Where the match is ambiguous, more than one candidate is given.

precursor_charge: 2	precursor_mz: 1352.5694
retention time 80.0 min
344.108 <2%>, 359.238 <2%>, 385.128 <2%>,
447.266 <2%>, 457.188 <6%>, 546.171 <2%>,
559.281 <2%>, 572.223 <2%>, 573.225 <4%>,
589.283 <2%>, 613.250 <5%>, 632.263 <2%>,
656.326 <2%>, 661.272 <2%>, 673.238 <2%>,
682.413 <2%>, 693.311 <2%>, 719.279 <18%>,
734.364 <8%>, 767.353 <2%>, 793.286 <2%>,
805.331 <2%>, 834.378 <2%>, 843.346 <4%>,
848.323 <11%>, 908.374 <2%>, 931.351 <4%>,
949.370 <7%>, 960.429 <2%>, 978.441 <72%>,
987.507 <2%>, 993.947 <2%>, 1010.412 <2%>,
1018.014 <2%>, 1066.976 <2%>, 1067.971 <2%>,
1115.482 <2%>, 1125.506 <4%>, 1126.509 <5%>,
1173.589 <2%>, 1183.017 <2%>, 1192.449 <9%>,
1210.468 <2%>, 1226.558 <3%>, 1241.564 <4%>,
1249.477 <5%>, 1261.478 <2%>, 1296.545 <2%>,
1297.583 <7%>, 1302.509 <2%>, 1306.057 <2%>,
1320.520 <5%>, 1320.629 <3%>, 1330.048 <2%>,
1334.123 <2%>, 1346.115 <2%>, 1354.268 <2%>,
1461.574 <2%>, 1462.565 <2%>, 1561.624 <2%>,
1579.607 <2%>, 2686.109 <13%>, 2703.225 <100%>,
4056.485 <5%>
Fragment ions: y8 at 978.441, b6 at 719.279, b7 at 848.323, b11 at 1192.449, y6 at 734.364, b8 at 949.370, y11 at 1297.583, b4 at 457.188, b12 at 1249.477, b13 at 1320.520, y9 isotope at 1126.509, y9 at 1125.506, b8-H2O at 931.351, y12-CH4SO at 1320.629, y10 at 1226.558, y3 at 359.238, b5 at 572.223, b3 at 344.108, b16 at 1579.607, b13-H2O at 1302.509, y5-NH3 at 589.283, y21-H2O^2+ at 1115.482, y8-H2O at 960.429, b16-H2O at 1561.624, y20^2+ at 1066.976
Leading candidate: [Acetyl]-ADDLDFETGDAGASATFPM[Oxidation]QC[Carbamidomethyl]SALR - 99%
PTMs: acetylation on the N-terminus, oxidation on M19 and carbamidomethylation on C21 | Molecular formula: C112H170N30O44S2 | Precursor mass error: -6.9 ppm | Matched intensity: 49% | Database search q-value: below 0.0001 | Neutral mass: 2703.124 Da | Order not shown by the fragments: A1-D3, G9-A11, P18-M19, Q20-S22, A23-R25

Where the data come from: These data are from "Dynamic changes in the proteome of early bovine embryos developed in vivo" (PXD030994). The sample was prepared from Bos taurus. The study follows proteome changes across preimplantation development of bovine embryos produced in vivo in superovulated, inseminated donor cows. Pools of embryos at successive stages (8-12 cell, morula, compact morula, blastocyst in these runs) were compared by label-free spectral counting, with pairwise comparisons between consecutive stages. Proteins were proteolysed with trypsin. Run on timsTOF Pro.